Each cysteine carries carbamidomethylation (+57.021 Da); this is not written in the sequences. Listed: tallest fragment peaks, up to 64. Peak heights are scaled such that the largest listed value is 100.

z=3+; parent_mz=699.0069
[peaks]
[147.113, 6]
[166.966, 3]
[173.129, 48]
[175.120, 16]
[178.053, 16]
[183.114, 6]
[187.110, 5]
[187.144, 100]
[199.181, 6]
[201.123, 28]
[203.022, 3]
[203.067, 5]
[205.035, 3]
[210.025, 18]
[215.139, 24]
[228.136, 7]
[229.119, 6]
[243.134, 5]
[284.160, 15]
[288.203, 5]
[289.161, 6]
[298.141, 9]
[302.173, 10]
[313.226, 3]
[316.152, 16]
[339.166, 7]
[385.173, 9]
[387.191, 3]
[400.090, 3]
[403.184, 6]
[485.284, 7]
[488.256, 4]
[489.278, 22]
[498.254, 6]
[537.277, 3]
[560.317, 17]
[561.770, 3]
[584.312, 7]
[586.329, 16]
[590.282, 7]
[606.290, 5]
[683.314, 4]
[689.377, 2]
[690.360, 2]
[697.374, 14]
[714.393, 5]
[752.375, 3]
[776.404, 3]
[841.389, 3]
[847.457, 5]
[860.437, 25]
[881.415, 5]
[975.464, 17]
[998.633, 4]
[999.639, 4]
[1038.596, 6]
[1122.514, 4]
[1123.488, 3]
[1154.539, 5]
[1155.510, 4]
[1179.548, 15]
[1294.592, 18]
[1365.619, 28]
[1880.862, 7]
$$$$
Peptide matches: {"TISIDSLADGFDYHASINR": "99%"}
Mods: none
Formula: C91H139N25O32
Precursor mass error: -1.4 ppm
Matched intensity: 71%
Backbone bonds with an ion: 13 of 18
Protein match: Ribosome-associated complex subunit SSZ1 (SSZ1, P38788)
Taxon: Saccharomyces cerevisiae
Peptide ends: one end was not made by the enzyme
Order taken from the database: T1-I2, I4-L7, S16-I17
Peak identities: 173.129 [IS-CO internal], 175.120 [y1], 183.114 [IS-H2O internal], 187.144 [a2], 201.123 [IS internal], 203.067 [DS internal], 215.139 [b2], 228.136 [IN internal], 229.119 [ID internal], 284.160 [b3-H2O], 289.161 [y2], 298.141 [SID-H2O internal], 302.173 [b3], 316.152 [SID internal], 403.184 [SIDS internal], 489.278 [y4], 560.317 [y5], 561.770 [y9++], 590.282 [y10++], 683.314 [y12++], 697.374 [y6], 860.437 [y7], 975.464 [y8], 1179.548 [y10], 1294.592 [y11], 1365.619 [y12], 1880.862 [y17]

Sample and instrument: Species in the dataset: Chlamydomonas reinhardtii and Saccharomyces cerevisiae. Experimental condition: material: cell lysate; medium: full medium with 2% glucose; extract: GFP-Trap co-immunoprecipitation, on-bead tryptic digest. Protein cleavage by trypsin. The mass spectrometer was Q Exactive HF. Multiply charged fragments may be listed at their singly charged m/z, since the data were charge-deconvoluted.